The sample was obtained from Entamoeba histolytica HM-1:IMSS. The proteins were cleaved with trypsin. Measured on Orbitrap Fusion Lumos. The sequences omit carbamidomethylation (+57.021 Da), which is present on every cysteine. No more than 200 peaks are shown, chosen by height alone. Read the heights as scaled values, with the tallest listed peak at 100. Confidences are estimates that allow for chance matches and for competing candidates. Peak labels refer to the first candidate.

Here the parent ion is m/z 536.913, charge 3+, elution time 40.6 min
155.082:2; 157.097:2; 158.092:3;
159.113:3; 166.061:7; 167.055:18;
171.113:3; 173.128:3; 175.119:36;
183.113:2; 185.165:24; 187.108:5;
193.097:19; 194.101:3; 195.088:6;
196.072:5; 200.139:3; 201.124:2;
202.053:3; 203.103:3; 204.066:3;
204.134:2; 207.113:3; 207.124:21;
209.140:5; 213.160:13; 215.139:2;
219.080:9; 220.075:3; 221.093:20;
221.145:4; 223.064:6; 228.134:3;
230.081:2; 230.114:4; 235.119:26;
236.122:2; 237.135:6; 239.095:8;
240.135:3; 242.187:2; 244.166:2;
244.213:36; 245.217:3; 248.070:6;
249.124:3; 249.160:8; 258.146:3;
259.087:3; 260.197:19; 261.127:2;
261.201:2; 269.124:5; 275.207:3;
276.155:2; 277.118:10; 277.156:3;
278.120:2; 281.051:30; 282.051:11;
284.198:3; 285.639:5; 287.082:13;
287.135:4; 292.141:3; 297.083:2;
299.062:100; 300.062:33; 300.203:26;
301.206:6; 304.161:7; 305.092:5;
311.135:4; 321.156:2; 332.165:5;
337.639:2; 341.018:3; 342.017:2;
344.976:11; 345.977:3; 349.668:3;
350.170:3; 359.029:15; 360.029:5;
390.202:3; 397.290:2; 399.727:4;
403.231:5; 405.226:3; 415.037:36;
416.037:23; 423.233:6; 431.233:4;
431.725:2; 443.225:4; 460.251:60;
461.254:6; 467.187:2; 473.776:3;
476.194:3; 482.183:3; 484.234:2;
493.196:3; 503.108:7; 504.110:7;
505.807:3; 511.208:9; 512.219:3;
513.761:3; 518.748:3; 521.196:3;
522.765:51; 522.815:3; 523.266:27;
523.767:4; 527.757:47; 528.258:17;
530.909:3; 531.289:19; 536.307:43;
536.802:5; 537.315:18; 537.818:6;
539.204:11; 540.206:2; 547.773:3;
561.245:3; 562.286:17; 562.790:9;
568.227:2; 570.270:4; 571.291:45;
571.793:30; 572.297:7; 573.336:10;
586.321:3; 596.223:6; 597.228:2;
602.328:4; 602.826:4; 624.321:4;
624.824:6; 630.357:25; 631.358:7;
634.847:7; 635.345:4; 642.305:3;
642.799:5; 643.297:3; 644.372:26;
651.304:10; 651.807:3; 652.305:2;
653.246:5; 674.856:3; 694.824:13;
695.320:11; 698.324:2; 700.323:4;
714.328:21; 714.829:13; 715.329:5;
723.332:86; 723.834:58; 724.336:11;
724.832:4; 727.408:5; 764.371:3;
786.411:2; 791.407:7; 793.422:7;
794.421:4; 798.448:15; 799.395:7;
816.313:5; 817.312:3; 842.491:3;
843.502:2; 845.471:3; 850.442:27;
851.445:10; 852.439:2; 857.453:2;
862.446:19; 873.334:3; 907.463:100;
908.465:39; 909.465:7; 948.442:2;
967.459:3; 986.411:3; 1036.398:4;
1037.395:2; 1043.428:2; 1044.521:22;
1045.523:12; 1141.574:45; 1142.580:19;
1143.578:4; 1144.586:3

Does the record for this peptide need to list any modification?
None to report.

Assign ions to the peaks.
- 157.097: internal-GV
- 158.092: y1-NH3
- 171.113: internal-GL
- 175.119: y1
- 193.097: a2
- 194.101: a2 13C
- 195.088: internal-HG
- 207.124: internal-PH-CO
- 220.075: internal-SC-CO
- 221.093: b2
- 228.134: internal-GLG
- 235.119: internal-PH
- 236.122: internal-PH 13C
- 248.070: internal-SC
- 287.082: internal-GSC-H2O
- 287.135: y2-NH3
- 292.141: internal-PHG
- 304.161: y2
- 305.092: internal-GSC
- 403.231: y3
- 443.225: y4-NH3
- 460.251: y4
- 461.254: y4 13C
- 482.183: internal-SCPH
- 513.761: y10-H2O++
- 522.765: y10++
- 523.266: y10++ 13C
- 523.767: y10++ 13C2
- 530.909: parent-H2O+++
- 562.286: y11-H2O++
- 562.790: y11-H2O++ 13C
- 571.291: y11++
- 571.793: y11++ 13C
- 572.297: y11++ 13C2
- 573.336: y5
- 630.357: y6
- 631.358: y6 13C
- 642.305: y12-H2O++
- 642.799: y12-NH3++
- 643.297: y12-NH3++ 13C
- 651.304: y12++
- 651.807: y12++ 13C
- 652.305: y12++ 13C2
- 694.824: y13++
- 695.320: y13++ 13C
- 714.328: y14-H2O++
- 714.829: y14-H2O++ 13C
- 715.329: y14-H2O++ 13C2
- 723.332: y14++
- 723.834: y14++ 13C
- 724.336: y14++ 13C2
- 724.832: y14++ 13C3
- 793.422: y7
- 794.421: y7 13C
- 816.313: b8
- 817.312: b8 13C
- 850.442: y8
- 851.445: y8 13C
- 907.463: y9
- 908.465: y9 13C
- 909.465: y9 13C2
- 1036.398: b10
- 1037.395: b10 13C
- 1044.521: y10
- 1045.523: y10 13C
- 1141.574: y11
- 1142.580: y11 13C
- 1143.578: y11 13C2
- 1144.586: y11 13C3

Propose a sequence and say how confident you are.
YGSCPHGGYGLGVER [99%]

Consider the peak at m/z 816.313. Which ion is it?
The ion b8 gives the peak at m/z 816.313; it corresponds to the first 8 residues (YGSCPHGG), charge 1+.

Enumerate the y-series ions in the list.
y1, y2, y3, y4, y5, y6, y7, y8, y9, y10, y11, y12, y13 and y14.

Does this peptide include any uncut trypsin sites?
No site was missed.